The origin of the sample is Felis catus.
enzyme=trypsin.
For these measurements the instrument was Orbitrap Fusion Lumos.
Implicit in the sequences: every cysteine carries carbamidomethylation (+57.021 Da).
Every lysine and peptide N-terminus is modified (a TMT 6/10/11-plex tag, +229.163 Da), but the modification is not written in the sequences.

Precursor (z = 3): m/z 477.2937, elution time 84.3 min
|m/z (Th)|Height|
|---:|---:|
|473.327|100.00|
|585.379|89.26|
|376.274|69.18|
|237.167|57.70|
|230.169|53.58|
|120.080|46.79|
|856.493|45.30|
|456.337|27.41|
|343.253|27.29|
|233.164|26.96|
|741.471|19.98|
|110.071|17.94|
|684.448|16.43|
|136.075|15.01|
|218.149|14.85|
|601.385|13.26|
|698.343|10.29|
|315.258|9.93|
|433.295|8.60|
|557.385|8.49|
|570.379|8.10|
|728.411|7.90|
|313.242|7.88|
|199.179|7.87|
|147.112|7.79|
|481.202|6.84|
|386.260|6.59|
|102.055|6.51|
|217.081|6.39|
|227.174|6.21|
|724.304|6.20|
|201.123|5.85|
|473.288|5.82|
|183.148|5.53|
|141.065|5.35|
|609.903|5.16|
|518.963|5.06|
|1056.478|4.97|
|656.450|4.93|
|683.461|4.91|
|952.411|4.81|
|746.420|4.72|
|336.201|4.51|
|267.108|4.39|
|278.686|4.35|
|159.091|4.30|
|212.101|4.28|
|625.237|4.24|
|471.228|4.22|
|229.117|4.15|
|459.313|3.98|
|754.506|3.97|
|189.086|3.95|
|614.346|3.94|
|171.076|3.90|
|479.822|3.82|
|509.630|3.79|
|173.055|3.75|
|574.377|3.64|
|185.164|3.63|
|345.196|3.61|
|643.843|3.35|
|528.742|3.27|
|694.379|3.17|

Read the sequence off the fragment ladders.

Precursor neutral mass is 1428.859 Da (m/z 477.2937, charge state 3+).

The y ladder begins at 19.018 (water plus a proton) and is read from the C-terminus:
y1 376.274: +357.256 = K(+229.16)
y2 473.327: +97.053 = P
y3 574.377: +101.050 = T
y5 746.420: +172.043 = a gap that could be D + G
Step from the final y ion to the whole peptide (MH+): 683.45 = an unread stretch

We read the b series from the N-terminus, starting from a proton (1.007):
b1 343.253: +342.246 = L/I with the terminal +229.16
b2 456.337: +113.084 = L/I
b3 585.379: +129.042 = E
b4 684.448: +99.069 = V
b5 741.471: +57.023 = G
b6 856.493: +115.022 = D
What is left from the last b ion to MH+ less water: 555.36 = an unread stretch

Result: IIEVGDTPK, 1428.859 Da (calculated). These steps cannot tell L from I.

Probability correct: 99%
Annotation: 102.055 [Imm-E]; 173.055 [internal GD]; 189.086 [internal DT-CO]; 201.123 [internal EV-CO]; 217.081 [internal DT]; 229.117 [internal EV]; 230.169 [tag ion]; 237.167 [y2^2]; 278.686 [y3-H2O^2]; 315.258 [a1]; 336.201 [y4-H2O^2]; 343.253 [b1]; 376.274 [y1]; 456.337 [b2]; 473.327 [y2]; 557.385 [a3]; 574.377 [y3]; 585.379 [b3]; 656.450 [a4]; 684.448 [b4]; 728.411 [y5-H2O]; 741.471 [b5]; 746.420 [y5]; 856.493 [b6]